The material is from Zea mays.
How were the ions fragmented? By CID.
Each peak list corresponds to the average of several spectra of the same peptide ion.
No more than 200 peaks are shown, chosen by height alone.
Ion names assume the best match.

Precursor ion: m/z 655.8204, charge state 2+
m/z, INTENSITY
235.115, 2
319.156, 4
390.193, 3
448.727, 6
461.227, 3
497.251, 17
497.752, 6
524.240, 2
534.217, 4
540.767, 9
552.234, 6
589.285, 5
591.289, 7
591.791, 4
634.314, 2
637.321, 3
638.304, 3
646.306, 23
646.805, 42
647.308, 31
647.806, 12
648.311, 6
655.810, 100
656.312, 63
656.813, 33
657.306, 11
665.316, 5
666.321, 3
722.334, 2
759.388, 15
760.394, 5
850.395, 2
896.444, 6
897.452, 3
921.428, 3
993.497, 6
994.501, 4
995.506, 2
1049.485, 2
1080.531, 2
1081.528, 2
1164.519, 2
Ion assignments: 319.156 y3; 390.193 y4; 461.227 y5; 589.285 y7; 646.306 y8; 759.388 y9; 896.444 y10; 448.727 y10(2+); 993.497 y11; 497.251 y11(2+); 1080.531 y12; 540.767 y12(2+); 591.289 y13(2+); 552.234 b5; 665.316 b6; 722.334 b7; 850.395 b9; 921.428 b10; 1049.485 b12; 1164.519 b13; 524.240 a5; 637.321 a6; 646.805 parent-H2O(2+); 655.810 parent(2+); 235.115 int(PH); 497.752 y11(2+) 13C; 591.791 y13(2+) 13C; 647.308 parent-H2O(2+) 13C; 647.806 parent-H2O(2+) 13C2; 648.311 parent-H2O(2+) 13C3; 656.312 parent(2+) 13C; 656.813 parent(2+) 13C2; 657.306 parent(2+) 13C3; 666.321 b6 13C; 760.394 y9 13C; 897.452 y10 13C; 994.501 y11 13C; 995.506 y11 13C2; 1081.528 y12 13C
Top hit: ETSPHLGGAAAGDK, probability 0.99
Elemental formula: C54H87N17O21
Bond coverage: 12 of 13
Residues the ladder does not order: G8-A9